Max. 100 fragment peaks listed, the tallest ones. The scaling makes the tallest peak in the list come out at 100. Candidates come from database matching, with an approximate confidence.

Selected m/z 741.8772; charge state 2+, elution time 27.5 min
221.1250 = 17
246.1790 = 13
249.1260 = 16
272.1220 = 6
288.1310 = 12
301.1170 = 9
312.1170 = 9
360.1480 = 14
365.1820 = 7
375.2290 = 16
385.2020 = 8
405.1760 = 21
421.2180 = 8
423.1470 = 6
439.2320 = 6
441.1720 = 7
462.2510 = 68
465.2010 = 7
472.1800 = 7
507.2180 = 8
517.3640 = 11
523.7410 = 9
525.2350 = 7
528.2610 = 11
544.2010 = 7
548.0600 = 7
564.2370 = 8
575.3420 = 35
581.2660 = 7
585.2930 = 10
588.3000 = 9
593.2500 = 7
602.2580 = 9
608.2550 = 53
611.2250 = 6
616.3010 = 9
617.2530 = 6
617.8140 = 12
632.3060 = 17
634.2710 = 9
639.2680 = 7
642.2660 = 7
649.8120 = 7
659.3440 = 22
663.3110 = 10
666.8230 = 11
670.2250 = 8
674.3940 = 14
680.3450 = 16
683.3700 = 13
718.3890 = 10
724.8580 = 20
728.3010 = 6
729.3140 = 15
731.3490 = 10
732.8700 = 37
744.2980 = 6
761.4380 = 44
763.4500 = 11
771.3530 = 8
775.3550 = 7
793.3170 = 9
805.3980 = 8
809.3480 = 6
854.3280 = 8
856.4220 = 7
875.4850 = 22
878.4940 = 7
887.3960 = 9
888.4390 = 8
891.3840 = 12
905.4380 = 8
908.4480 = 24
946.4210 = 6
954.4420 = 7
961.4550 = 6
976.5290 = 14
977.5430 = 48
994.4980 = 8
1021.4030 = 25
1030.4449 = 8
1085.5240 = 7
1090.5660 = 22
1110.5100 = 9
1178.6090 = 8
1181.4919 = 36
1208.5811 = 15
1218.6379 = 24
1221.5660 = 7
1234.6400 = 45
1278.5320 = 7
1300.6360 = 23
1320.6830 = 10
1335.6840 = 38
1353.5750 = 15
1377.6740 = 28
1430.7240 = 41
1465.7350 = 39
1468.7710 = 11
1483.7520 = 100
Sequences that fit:
* FTGSNTNSVISEVK | 99%
Bond coverage: 11 of 13
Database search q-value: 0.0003
Source protein: Nucleotide-binding universal stress protein, UspA family (SAMN05444388_12132, A0A1M5VZE2)
Position in protein: 127-140
Species: Flavobacterium johnsoniae
Cleavage: one end was not made by the enzyme
Annotation:
246.1790	y2
375.2290	y3
462.2510	y4
575.3420	y5
761.4380	y7
875.4850	y8
976.5290	y9
1090.5660	y10
1234.6400	y12
617.8140	y12++
1335.6840	y13
249.1260	b2
507.2180	b5
809.3480	b8
659.3440	y13-H2O++
288.1310	b3-H2O
891.3840	b9-NH3
221.1250	a2
732.8700	prec-H2O++

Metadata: The sample derives from Flavobacterium johnsoniae. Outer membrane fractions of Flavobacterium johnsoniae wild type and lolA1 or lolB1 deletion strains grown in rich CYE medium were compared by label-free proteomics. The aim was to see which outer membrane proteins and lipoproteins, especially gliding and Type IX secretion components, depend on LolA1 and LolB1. Protein digestion was performed with trypsin. The instrument used was timsTOF Pro.